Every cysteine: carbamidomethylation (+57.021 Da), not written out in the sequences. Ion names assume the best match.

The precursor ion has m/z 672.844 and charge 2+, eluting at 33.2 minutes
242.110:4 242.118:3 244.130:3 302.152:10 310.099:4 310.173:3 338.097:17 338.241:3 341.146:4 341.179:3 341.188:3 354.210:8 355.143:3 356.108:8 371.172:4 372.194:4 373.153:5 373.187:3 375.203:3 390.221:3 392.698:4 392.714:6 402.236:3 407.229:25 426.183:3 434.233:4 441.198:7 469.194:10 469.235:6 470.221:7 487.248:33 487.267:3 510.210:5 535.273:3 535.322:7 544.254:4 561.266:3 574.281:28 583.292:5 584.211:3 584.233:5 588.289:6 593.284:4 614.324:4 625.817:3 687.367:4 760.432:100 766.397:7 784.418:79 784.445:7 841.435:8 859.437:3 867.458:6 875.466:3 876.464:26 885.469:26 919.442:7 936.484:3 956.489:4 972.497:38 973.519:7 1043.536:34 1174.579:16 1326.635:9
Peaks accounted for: 487.248 -> y4; 574.281 -> y5; 687.367 -> y6; 784.418 -> y7; 392.714 -> y7++; 885.469 -> y8; 972.497 -> y9; 1043.536 -> y10; 1174.579 -> y11; 302.152 -> b3; 373.187 -> b4; 561.266 -> b6; 244.130 -> y2-NH3; 372.194 -> y3-H2O; 469.235 -> y4-H2O; 470.221 -> y4-NH3; 766.397 -> y7-H2O; 867.458 -> y8-H2O; 434.233 -> y8-H2O++; 341.146 -> int. PEN
Interpretation: AVMASTPISPENK
Posterior probability: 0.99
Alternative assignments: none close
Formula: C57H97N15O20S
Calculated mass: 1343.6755 Da
Matched intensity: 48%
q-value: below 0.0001
Measured neutral mass: 1343.673 Da
Order taken from the database: A1-V2, P10-K13

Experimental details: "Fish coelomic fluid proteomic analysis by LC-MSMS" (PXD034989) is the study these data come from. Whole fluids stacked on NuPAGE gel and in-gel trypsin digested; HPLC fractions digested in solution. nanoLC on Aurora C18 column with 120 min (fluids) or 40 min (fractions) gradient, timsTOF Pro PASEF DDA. Proteolytic enzyme: trypsin. Note that the instrument was timsTOF Pro.